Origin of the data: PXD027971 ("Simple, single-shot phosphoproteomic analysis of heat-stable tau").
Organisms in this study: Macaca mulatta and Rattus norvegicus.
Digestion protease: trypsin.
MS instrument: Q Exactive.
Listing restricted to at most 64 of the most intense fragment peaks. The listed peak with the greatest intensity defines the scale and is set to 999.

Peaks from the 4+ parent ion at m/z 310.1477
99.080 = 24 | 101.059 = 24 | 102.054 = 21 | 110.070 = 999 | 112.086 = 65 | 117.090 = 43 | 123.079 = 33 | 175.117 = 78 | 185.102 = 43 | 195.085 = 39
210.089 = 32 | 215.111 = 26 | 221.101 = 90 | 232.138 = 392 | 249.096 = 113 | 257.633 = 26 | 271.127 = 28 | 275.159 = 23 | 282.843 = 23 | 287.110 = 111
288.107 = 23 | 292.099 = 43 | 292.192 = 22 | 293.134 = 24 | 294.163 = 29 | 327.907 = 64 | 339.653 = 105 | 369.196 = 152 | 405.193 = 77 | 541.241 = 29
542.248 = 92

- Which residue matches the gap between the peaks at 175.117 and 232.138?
  A difference of 57.021 is observed; it matches glycine (G), residue mass 57.021.

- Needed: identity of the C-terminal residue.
  R = arginine.

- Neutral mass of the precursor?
  1236.562 Da, found by subtracting 1.00728 from the m/z and multiplying the difference by 4.

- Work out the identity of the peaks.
  immonium H 110.070
y2+ 232.138
y3+ 369.196
b2-H2O+ 249.096
y6++ 339.653
b4-H2O+ 542.248
y1+ 175.117
b3-H2O+ 405.193
immonium R-NH3 112.086
y3++ 185.102
int. HG 195.085
int. HR 294.163
y5+ 541.241
y5++ 271.127
y2-NH3+ 215.111
a1+ 102.054

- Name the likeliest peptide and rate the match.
    EHRHHGDHGR, 99%

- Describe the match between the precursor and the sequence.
  Calculation gives m/z 310.1475, hence an error of +0.6 ppm.

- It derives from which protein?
  Protein bassoon (Bsn, O88778, Rattus norvegicus), residues 3638 to 3647 (shared; other genes: 2).